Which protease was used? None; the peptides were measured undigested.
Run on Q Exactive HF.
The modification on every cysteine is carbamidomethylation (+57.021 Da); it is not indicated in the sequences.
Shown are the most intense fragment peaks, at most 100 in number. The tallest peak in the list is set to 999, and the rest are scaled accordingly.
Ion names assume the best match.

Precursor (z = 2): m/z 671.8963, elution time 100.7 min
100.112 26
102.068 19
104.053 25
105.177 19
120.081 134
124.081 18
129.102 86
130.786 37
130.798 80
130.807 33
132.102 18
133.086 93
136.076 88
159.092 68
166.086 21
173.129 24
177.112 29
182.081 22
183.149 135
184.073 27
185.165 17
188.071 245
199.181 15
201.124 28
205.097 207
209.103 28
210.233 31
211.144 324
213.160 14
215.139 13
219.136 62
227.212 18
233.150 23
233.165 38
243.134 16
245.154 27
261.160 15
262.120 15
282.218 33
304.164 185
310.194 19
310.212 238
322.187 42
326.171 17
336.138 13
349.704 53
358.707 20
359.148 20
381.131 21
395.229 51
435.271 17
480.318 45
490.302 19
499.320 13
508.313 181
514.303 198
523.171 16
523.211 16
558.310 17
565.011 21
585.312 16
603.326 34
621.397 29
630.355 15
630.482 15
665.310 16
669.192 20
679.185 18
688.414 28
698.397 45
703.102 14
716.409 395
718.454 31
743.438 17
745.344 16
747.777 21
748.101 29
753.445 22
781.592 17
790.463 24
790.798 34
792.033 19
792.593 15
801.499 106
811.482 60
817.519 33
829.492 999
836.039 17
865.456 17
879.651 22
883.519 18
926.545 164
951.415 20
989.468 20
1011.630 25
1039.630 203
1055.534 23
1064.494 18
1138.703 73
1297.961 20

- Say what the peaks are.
  205.097 y1, 304.164 y2, 514.303 y4, 209.103 b2, 322.187 b3, 603.326 b6, 716.409 b7, 358.707 b7²⁺, 829.492 b8, 926.545 b9, 1039.630 b10, 1138.703 b11, 585.312 b6-H2O, 698.397 b7-H2O, 349.704 b7-H2O²⁺, 811.482 b8-H2O, 688.414 a7, 801.499 a8, 1011.630 a10, 173.129 int(SL-CO), 183.149 int(LP-CO), 185.165 int(LV-CO), 201.124 int(SL), 211.144 int(LP), 213.160 int(LV), 310.212 int(PLV), 395.229 int(LPPS), 508.313 int(PPSLI), 621.397 int(PSLIPL), 159.092 immonium W

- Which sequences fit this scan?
  HALPPSLIPLVW (confidence 99%)